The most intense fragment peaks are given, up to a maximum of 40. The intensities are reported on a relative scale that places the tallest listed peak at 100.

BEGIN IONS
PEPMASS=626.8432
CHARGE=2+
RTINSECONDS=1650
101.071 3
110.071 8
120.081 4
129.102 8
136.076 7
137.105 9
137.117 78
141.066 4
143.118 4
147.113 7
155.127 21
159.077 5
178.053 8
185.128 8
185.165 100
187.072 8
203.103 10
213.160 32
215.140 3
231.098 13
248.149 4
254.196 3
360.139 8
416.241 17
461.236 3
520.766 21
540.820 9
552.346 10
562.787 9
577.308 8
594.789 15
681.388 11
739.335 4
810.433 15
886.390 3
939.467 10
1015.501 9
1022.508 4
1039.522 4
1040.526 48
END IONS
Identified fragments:
185.165 a2
137.117 y1-18
1040.526 y8
213.160 b2
520.766 y8^2
155.127 y1
416.241 y3
810.433 y6
231.098 internal TE
681.388 y5
203.103 internal TE-28
552.346 y4
360.139 internal TEE
577.308 y9^2
120.081 imm F
1022.508 y8-18
461.236 y7-18^2
215.140 internal IT
Interpretation: VITEEEK(+8.01)NFK(+8.01)
Probability correct: 99%
Mods: a heavy SILAC label on K7 and a heavy SILAC label on K10; Matched intensity: 73%; Bond coverage: 7 of 9; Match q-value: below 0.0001; Source protein: Large ribosomal subunit protein eL13 (RPL13, P26373); Residues: 168-177; Precursor neutral mass: 1251.672 Da

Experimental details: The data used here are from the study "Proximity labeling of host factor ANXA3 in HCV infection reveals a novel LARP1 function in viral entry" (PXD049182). The sample: organism: Homo sapiens; hepatitis C virus; strain: Huh7.5; material: cell lysate streptavidin pull-down; extract: biotinylated proteins, streptavidin enrichment, in-gel trypsin digest. Digestion enzyme: trypsin. Fragmentation was carried out by HCD, with Q Exactive as the instrument.